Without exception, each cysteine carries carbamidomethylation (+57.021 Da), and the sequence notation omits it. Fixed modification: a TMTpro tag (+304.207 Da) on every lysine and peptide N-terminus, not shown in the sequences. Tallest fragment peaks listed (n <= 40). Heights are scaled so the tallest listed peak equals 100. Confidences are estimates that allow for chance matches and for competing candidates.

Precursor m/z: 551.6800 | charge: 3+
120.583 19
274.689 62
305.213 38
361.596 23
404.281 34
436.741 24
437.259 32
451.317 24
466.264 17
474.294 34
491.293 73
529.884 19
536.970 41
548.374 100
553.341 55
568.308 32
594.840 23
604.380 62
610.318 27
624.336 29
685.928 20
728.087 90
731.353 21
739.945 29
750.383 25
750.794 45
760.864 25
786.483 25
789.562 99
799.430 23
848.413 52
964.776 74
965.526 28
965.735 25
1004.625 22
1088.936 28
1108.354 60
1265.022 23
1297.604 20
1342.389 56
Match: WIISSLTPK
Confidence: very high, 98%
Elemental formula: C66[13C]14H131N13[15N]4O19; Monoisotopic mass: 1652.0158 Da; Explained intensity: 26%; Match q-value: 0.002; Organism: Homo sapiens; Measured neutral mass: 1652.018 Da; Stretches of unproven order: I3-L6
Assignments: y2^2 (274.689), whole tag (305.213), y1 (451.317), b1 (491.293), y2 (548.374), b2 (604.380), b4-18 (786.483), b6 (1004.625)

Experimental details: The specimen is from Homo sapiens. Conditions of this sample: run type: fraction series; material: spinal cord tissue; extract: high-pH reversed-phase peptide fraction; fraction: 54. Digestion enzyme: trypsin. For these measurements the instrument was Orbitrap Astral and fragmentation was done by HCD.